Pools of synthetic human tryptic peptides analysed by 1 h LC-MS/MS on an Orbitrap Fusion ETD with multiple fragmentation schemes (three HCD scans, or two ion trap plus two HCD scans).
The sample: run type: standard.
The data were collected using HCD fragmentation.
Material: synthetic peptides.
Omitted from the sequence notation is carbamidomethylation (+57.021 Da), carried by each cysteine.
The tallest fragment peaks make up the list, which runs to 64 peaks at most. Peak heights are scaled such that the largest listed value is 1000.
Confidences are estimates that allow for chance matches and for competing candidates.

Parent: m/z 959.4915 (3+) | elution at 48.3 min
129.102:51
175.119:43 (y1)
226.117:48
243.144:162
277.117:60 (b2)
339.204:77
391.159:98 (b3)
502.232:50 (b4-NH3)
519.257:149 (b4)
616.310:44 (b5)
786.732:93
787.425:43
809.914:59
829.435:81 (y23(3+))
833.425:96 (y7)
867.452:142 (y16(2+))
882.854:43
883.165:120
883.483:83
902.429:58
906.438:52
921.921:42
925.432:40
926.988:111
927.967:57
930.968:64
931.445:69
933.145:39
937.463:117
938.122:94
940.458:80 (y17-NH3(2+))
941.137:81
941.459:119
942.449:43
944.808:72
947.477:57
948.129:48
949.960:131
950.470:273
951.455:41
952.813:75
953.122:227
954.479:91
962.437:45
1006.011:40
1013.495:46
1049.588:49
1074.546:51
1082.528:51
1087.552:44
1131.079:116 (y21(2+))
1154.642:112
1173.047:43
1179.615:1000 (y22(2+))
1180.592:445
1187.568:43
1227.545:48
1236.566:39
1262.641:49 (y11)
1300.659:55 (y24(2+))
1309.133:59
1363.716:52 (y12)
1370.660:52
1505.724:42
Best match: FENKPPPAVYDLAATTSQLGEWAKSR
Probability: 90%
PTMs: none | Chemical formula: C130H198N34O40 | Precursor mass error: +0.8 ppm | Matched intensity: 35% | Bonds covered: 9 of 25 | Order not shown by the fragments: F1-E2, P6-Y10, D11-A14, T16-L19, G20-S25